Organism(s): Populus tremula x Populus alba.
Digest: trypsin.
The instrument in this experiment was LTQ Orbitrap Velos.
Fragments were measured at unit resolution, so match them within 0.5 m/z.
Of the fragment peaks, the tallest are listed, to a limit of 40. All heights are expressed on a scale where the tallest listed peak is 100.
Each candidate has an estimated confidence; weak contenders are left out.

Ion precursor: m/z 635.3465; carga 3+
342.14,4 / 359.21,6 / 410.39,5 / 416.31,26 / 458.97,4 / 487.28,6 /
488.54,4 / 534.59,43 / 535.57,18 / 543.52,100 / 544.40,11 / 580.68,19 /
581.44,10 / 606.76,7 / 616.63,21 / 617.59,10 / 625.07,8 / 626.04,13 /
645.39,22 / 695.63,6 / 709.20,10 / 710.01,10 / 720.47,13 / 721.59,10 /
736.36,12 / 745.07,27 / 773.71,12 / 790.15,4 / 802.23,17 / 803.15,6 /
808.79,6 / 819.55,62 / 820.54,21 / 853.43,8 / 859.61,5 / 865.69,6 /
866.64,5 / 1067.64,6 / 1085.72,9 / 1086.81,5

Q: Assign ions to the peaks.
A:
- y3, 359.21
- b8++, 410.39
- y4, 416.31
- b9++, 458.97
- y5, 487.28
- y11-H2O++, 534.59
- y11++, 543.52
- b11++, 580.68
- y7, 645.39
- b7, 720.47
- b15++, 745.07
- b16++, 773.71
- b8, 819.55
- b8 isotope, 820.54
- y9, 859.61
- b18++, 865.69
- y11-H2O, 1067.64
- y11, 1085.72
- y11 isotope, 1086.81

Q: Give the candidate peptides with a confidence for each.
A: LHVEVAAVPEDVGTAGALR (very high)